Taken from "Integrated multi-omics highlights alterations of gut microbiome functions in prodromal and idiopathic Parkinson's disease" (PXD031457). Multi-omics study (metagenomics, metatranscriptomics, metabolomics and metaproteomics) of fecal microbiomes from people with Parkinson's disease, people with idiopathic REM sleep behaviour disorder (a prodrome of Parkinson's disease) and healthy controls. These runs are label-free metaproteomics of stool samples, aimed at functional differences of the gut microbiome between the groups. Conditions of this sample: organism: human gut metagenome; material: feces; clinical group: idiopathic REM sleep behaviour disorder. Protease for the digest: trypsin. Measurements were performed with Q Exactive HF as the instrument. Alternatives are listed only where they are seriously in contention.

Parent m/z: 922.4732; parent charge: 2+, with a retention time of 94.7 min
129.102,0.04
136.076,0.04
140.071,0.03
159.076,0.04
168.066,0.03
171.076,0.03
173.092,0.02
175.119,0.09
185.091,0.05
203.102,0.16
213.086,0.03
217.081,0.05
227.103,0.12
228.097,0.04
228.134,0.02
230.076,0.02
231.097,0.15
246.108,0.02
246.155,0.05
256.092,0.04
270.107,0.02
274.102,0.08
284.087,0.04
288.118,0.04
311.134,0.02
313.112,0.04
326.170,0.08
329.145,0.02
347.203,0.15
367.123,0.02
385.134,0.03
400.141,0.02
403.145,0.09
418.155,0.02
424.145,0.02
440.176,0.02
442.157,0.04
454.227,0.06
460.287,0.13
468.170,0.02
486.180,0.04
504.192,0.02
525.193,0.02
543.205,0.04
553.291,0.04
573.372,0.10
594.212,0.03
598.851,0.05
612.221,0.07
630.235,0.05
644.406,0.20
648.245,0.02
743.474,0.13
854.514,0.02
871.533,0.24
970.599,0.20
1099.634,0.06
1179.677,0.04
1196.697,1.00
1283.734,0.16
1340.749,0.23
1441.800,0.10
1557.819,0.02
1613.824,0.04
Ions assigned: 175.119 y1, 246.155 y2, 347.203 y3, 460.287 y4, 573.372 y5, 644.406 y6, 743.474 y7, 871.533 y8, 970.599 y9, 1099.634 y10, 1196.697 y11, 598.851 y11²⁺, 1283.734 y12, 1340.749 y13, 1441.800 y14, 231.097 b2, 288.118 b3, 403.145 b4, 504.192 b5, 648.245 b7, 854.514 y8-NH3, 1179.677 y11-NH3, 213.086 b2-H2O, 270.107 b3-H2O, 385.134 b4-H2O, 486.180 b5-H2O, 543.205 b6-H2O, 630.235 b7-H2O, 203.102 a2, 159.076 internal TG, 173.092 internal TA, 185.091 internal SP, 217.081 internal DT, 227.103 internal PE, 228.097 internal TGS-H2O, 228.134 internal VQ, 246.108 internal TGS, 256.092 internal GDT-H2O, 274.102 internal GDT, 326.170 internal PEV, 454.227 internal PEVQ
Rank 1: TEGDTGSPEVQVAILTAR
Posterior probability: 0.99
Chemical formula: C77H130N22O30; Calculated monoisotopic mass: 1842.9323 Da; Precursor error: -0.3 ppm; Explained intensity: 86%; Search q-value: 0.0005; Order not fixed by the main ion series: T1-E2